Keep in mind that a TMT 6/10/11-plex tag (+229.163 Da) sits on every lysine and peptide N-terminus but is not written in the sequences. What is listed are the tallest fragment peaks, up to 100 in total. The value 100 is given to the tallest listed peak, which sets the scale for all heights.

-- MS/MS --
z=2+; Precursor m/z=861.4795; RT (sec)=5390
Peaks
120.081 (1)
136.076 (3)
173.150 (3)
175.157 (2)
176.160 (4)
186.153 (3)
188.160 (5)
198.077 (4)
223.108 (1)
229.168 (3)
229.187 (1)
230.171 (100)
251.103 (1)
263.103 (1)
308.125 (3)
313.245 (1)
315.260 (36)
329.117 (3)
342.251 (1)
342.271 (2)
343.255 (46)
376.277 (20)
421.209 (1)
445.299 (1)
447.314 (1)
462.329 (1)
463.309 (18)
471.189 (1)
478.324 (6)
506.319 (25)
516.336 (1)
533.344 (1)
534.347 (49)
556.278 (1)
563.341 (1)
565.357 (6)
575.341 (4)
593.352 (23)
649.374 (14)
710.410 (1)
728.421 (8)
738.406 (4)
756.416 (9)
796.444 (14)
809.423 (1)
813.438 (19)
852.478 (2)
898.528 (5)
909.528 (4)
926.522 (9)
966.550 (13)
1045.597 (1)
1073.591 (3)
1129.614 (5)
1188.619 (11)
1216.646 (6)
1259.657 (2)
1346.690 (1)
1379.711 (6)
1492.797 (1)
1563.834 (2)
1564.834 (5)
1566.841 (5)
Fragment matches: y1 = 376.277, y2 = 463.309, y3 = 534.347, y4 = 649.374, y5 = 796.444, y6 = 909.528, y7 = 966.550, y8 = 1129.614, y9 = 1216.646, y10 = 1379.711, b1 = 343.255, b2 = 506.319, b3 = 593.352, b4 = 756.416, b5 = 813.438, b6 = 926.522, b7 = 1073.591, b8 = 1188.619, b9 = 1259.657, b10 = 1346.690, y2-H2O = 445.299, y3-H2O = 516.336, b3-H2O = 575.341, b4-H2O = 738.406, a1 = 315.260, a2 = 478.324, a3 = 565.357, a4 = 728.421, a6 = 898.528, a7 = 1045.597, prec-H2O++ = 852.478, YS-CO internal = 223.108, YS internal = 251.103, FD internal = 263.103, SYG internal = 308.125, SYGL internal = 421.209, YSYG internal = 471.189, imm(F) = 120.081, imm(Y) = 136.076, cleaved tag = 230.171
Best candidate: IYSYGLFDASK
ID confidence: confident, 99%
PTMs: only the fixed ones; Calculated monoisotopic mass: 1720.9442 Da; Matched intensity: 90%; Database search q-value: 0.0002; From protein: Presequence protease, mitochondrial (CG3107, Q9V9E3); Location: 289-299; Precursor neutral mass: 1720.944 Da; Residues whose order the peaks leave open: none

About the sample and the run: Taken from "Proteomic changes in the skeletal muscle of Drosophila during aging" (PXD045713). The sample analysed here came from Drosophila melanogaster. The sample: run type: fraction series; strain: w1118; material: thorax (skeletal muscle), male; mixed conditions: age 1 week and 8 weeks; fraction: 11. Digestion of the proteins employed trypsin. Instrument: Orbitrap Fusion (fragmentation by HCD).